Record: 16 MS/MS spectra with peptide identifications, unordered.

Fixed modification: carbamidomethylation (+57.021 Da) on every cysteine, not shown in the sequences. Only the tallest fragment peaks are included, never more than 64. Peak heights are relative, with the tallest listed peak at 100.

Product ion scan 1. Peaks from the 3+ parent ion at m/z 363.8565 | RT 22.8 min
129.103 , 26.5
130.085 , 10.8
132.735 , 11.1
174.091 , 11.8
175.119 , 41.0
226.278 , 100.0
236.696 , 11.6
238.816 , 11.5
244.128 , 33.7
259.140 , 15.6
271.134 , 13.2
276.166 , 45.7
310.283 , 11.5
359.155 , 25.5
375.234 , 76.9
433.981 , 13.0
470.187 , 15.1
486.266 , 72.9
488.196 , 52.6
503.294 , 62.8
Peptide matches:
- KDDEVQVTR (99%)
Formula: C44H76N14O18; Source protein: Uncharacterized protein (CHLRE_01g040000v5, A8HMG7); Protein positions: 51-59
Identified fragments: 175.119: y1, 244.128: b2, 259.140: y2-17, 276.166: y2, 359.155: b3, 375.234: y3, 470.187: b4-18, 486.266: y4-17, 488.196: b4, 503.294: y4

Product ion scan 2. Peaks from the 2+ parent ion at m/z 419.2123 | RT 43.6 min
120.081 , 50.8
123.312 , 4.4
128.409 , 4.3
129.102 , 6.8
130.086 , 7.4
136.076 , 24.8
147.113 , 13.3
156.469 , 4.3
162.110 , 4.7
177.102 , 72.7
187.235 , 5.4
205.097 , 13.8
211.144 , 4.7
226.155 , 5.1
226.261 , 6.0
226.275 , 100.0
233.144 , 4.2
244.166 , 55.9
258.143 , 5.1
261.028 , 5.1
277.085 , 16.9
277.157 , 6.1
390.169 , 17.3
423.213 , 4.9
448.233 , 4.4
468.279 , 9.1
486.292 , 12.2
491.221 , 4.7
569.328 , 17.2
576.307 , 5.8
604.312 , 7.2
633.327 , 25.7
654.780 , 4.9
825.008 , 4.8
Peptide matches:
- GFM[Oxidation]ELPK (98%)
Formula: C38H60N8O11S; Source protein: RNA helicase (CHLRE_07g329150v5, A0A2K3DJQ8); Protein positions: 616-622
Identified fragments: 120.081: imm(F), 129.102: y1-18, 130.086: y1-17, 147.113: y1, 177.102: a2, 205.097: b2, 211.144: internal LP, 226.155: y2-18, 244.166: y2, 277.085: internal M[Oxidation]E, 390.169: internal M[Oxidation]EL, 468.279: y4-18, 486.292: y4, 569.328: y5-64, 633.327: y5

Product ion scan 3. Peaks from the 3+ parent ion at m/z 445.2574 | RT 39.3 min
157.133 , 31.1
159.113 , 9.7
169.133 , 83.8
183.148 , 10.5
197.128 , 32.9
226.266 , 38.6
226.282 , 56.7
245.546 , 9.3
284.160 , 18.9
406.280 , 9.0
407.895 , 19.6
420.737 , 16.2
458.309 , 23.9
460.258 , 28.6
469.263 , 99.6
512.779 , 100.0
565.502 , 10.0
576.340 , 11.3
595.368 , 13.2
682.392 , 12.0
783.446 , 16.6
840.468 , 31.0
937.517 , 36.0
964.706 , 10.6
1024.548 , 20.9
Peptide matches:
- IPVSPGTSHALVR (99%)
Formula: C59H100N18O17; Source protein: B30.2/SPRY domain-containing protein (CHLRE_09g387801v5, A0A2K3DDV6); Protein positions: 197-209
Identified fragments: 169.133: internal PV-28, 183.148: a2, 197.128: internal PV, 284.160: internal PVS, 420.737: y8^2, 458.309: y4, 460.258: y9-18^2, 469.263: y9^2, 512.779: y10^2, 595.368: y5, 682.392: y6, 783.446: y7, 840.468: y8, 937.517: y9, 1024.548: y10

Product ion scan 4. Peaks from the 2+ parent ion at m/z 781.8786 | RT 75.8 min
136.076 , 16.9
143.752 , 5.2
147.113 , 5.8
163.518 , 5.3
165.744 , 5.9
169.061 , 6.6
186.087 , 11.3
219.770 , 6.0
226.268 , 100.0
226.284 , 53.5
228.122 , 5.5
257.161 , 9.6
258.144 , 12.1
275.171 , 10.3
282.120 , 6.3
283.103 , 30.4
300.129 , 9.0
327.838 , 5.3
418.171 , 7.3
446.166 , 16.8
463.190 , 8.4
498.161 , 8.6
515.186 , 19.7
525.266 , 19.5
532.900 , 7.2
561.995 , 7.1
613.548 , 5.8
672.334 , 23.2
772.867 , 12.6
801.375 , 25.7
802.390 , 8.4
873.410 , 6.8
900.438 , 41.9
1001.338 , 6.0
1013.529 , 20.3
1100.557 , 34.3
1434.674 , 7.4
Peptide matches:
- QGNYSIVEFSYQK (99%)
Formula: C71H103N17O23; Source protein: Coatomer subunit alpha (CHLRE_13g565850v5, A0A2K3CZA0); Protein positions: 687-699
Identified fragments: 136.076: imm(Y), 147.113: y1, 169.061: b2-17, 186.087: b2, 257.161: y2-18, 258.144: y2-17, 275.171: y2, 282.120: b3-18, 283.103: b3-17, 300.129: b3, 446.166: b4-17, 463.190: b4, 525.266: y4, 672.334: y5, 772.867: parent-18^2, 801.375: y6, 873.410: b8-18, 900.438: y7, 1013.529: y8, 1100.557: y9, 1434.674: y12

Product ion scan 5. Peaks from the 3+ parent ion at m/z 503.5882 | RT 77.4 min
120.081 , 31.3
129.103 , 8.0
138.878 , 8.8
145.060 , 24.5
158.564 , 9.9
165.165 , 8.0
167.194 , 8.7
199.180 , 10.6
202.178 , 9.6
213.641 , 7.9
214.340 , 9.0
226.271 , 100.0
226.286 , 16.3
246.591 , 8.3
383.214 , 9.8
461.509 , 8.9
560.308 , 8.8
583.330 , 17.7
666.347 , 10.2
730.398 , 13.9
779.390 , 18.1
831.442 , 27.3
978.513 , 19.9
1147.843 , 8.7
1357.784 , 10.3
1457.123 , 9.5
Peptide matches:
- SGADTVFTFSLAHR (90%)
Formula: C67H101N19O21; Source protein: Pherophorin domain-containing protein (CHLRE_07g330750v5, A0A2K3DJV6); Protein positions: 651-664
Identified fragments: 120.081: imm(F), 145.060: b2, 383.214: y3, 583.330: y5, 730.398: y6, 831.442: y7, 978.513: y8

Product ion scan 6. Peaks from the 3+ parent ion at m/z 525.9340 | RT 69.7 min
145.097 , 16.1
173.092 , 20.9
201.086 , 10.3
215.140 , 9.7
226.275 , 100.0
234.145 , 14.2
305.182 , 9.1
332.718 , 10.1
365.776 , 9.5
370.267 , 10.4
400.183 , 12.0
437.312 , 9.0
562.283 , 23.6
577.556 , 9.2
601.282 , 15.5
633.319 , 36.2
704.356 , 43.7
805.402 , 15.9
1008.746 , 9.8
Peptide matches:
- LEADTAAVTAAADAASK (90%)
Formula: C65H110N18O27; Source protein: Uncharacterized protein (CHLRE_18g749797v5, A0A2K3CNK3); Protein positions: 1453-1469
Identified fragments: 145.097: internal TA-28, 173.092: internal TA, 201.086: internal EA, 215.140: a2, 234.145: y2, 305.182: y3, 562.283: y6, 601.282: b6, 633.319: y7, 704.356: y8, 805.402: y9

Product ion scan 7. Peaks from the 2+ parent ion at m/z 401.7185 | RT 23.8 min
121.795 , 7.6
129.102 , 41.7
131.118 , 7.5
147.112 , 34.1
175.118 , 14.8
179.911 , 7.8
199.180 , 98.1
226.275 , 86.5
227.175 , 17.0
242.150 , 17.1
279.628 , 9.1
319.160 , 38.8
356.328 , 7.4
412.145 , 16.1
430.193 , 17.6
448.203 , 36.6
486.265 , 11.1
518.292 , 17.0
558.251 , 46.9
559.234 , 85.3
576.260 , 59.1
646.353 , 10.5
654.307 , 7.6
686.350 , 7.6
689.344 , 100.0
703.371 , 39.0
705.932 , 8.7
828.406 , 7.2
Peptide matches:
- ILQEGDK (98%)
Formula: C34H59N9O13; Source protein: Ribosomal protein S1 homologue (S1, Q70DX8); Protein positions: 353-359
Identified fragments: 129.102: y1-18, 147.112: y1, 199.180: a2, 227.175: b2, 242.150: internal LQ, 279.628: y5-18^2, 319.160: y3, 430.193: y4-18, 448.203: y4, 558.251: y5-18, 559.234: y5-17, 576.260: y5, 689.344: y6

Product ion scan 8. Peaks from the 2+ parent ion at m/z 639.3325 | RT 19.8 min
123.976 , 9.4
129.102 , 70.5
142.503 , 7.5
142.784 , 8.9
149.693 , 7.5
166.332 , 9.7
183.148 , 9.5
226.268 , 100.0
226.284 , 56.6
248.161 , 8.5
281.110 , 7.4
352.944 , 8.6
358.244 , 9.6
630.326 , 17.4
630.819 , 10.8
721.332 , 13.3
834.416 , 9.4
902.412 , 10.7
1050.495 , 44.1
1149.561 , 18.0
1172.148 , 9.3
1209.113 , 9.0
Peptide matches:
- KVSELDDDKTK (99%)
Formula: C53H92N14O22; Source protein: Uncharacterized protein (CHLRE_06g272850v5, A8HVP7); Protein positions: 217-227
Identified fragments: 129.102: y1-18, 248.161: y2, 358.244: y3-18, 630.326: parent-18^2, 630.819: parent-17^2, 721.332: y6, 834.416: y7, 902.412: b8, 1050.495: y9, 1149.561: y10

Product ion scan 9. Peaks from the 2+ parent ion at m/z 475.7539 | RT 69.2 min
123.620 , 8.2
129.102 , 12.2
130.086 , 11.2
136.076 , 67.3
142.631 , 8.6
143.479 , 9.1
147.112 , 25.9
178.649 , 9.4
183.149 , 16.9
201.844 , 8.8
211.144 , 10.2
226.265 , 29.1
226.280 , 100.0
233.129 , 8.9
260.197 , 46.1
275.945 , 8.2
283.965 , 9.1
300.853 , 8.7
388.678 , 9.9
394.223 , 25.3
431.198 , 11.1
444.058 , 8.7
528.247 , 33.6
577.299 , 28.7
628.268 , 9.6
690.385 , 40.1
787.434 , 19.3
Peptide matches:
- YPLMADLK (99%)
Formula: C44H71N9O12S
Identified fragments: 129.102: y1-18, 130.086: y1-17, 136.076: imm(Y), 147.112: y1, 183.149: internal PL-28, 211.144: internal PL, 233.129: a2, 260.197: y2, 394.223: y7^2, 431.198: internal LMAD, 528.247: internal PLMAD, 577.299: y5, 690.385: y6, 787.434: y7

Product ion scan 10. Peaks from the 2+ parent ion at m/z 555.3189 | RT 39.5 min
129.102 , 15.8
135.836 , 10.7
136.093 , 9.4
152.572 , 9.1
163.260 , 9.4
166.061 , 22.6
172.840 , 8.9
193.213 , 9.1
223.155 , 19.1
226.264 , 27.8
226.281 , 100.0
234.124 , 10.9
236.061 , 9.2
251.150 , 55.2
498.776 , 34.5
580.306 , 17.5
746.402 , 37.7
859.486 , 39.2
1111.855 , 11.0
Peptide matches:
- LHISELQAAK (90%)
Formula: C49H84N14O15; Source protein: Uncharacterized protein (CHLRE_13g576400v5, A8HT91); Protein positions: 331-340
Identified fragments: 129.102: y1-18, 223.155: a2, 251.150: b2, 498.776: y9^2, 580.306: b5, 746.402: y7, 859.486: y8

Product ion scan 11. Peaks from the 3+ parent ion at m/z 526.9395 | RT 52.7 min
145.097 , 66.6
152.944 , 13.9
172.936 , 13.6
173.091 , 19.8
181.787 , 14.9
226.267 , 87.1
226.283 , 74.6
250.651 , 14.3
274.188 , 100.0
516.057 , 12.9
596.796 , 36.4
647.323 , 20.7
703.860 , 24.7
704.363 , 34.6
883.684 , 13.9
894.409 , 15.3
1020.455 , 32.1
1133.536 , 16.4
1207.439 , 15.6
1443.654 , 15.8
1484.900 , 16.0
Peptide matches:
- TALTAARPNYMDVR (90%)
Formula: C67H111N21O21S; Source protein: Uncharacterized protein (CHLRE_12g546600v5, A8IYA1); Protein positions: 312-325
Identified fragments: 145.097: a2, 173.091: b2, 274.188: y2, 596.796: y10^2, 647.323: y11^2, 703.860: y12^2, 704.363: y12^2 M+1, 894.409: y7

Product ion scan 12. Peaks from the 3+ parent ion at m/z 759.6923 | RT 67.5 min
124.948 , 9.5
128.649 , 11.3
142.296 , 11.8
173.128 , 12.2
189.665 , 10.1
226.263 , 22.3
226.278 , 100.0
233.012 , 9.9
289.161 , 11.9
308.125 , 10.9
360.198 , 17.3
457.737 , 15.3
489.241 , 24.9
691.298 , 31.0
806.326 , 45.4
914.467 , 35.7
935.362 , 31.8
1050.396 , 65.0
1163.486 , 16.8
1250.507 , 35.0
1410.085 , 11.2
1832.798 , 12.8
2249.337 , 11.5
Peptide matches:
- WTKPSVTNISLDEDSDEAGGR (99%)
Formula: C95H149N27O38
Identified fragments: 289.161: y3, 360.198: y4, 457.737: b8^2, 489.241: y5, 691.298: y7, 806.326: y8, 914.467: b8, 935.362: y9, 1050.396: y10, 1163.486: y11, 1250.507: y12

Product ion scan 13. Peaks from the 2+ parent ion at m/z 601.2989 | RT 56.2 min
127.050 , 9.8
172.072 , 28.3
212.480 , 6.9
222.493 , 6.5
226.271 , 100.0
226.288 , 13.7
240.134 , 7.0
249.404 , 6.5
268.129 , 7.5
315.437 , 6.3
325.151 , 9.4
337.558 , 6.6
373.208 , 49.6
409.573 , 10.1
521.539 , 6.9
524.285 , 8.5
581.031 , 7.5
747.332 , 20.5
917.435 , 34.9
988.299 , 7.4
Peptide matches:
- GNLGLDCVPEK (90%)
Formula: C50H84N14O18S; Source protein: Pyruvate kinase (CHLRE_06g280950v5, A0A2K3DPM5); Protein positions: 295-305
Identified fragments: 172.072: b2, 268.129: b3-17, 325.151: b4-17, 373.208: y3, 747.332: y6, 917.435: y8

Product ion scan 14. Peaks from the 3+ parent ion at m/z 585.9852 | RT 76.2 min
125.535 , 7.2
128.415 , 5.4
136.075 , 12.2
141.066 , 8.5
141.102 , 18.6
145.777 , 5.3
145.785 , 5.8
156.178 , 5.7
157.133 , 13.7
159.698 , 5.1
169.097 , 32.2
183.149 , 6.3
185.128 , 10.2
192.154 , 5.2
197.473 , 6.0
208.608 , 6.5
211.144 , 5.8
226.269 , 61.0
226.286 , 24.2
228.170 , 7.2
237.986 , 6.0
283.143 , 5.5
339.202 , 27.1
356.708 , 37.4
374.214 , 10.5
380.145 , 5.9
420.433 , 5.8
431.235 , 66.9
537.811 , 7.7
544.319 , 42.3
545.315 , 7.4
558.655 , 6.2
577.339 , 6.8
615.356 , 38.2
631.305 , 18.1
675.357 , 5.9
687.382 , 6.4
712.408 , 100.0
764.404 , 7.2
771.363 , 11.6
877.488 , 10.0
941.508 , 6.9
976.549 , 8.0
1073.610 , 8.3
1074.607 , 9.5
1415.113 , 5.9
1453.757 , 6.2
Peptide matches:
- LAPLQYEASAPALGGAAR (90%)
Formula: C78H126N22O24; Source protein: Uncharacterized protein (CHLRE_07g350350v5, A8IU61); Protein positions: 279-296
Identified fragments: 136.075: imm(Y), 141.102: internal AP-28, 157.133: a2, 169.097: internal AP, 183.149: internal PL-28, 185.128: b2, 211.144: internal PL, 339.202: internal PLQ, 356.708: y8^2, 374.214: y4, 431.235: y5, 544.319: y6, 615.356: y7, 631.305: internal PLQYE, 712.408: y8, 941.508: y11

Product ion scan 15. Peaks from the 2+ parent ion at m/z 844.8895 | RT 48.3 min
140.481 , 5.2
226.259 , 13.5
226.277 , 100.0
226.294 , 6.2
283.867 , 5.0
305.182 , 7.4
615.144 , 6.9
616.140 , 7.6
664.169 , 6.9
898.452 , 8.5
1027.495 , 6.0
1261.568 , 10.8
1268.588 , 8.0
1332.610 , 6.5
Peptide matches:
- SPTAASM[Oxidation]ESYTLEGTK (90%)
Formula: C70H113N17O29S; Source protein: Uncharacterized protein (CHLRE_01g051500v5, A8HNG8); Protein positions: 76-91
Identified fragments: 305.182: y3, 898.452: y8, 1027.495: y9, 1261.568: y11, 1332.610: y12

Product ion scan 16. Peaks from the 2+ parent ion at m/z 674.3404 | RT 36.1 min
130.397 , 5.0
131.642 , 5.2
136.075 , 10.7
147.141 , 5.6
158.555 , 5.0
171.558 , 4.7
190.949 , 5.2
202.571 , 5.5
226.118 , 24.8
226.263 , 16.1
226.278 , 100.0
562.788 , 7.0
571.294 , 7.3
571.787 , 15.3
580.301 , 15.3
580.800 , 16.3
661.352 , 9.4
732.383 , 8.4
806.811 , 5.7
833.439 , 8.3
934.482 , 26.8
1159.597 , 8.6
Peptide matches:
- STPQTTASDALQK (90%)
Formula: C55H94N16O23; Source protein: K Homology domain-containing protein (CHLRE_12g549700v5, A0A2K3D694); Protein positions: 98-110
Identified fragments: 571.294: y11-18^2, 571.787: y11-17^2, 580.301: y11^2, 580.800: y11^2 M+1, 661.352: y6, 732.383: y7, 833.439: y8, 934.482: y9, 1159.597: y11

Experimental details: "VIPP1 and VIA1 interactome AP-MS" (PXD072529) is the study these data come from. The study's record names Synechocystis sp. PCC 6803 and Chlamydomonas reinhardtii. Experimental condition: extract: co-immunoprecipitation eluate, in-gel trypsin digest. Peptides were generated by digestion with trypsin. The experiment used HCD for fragmentation.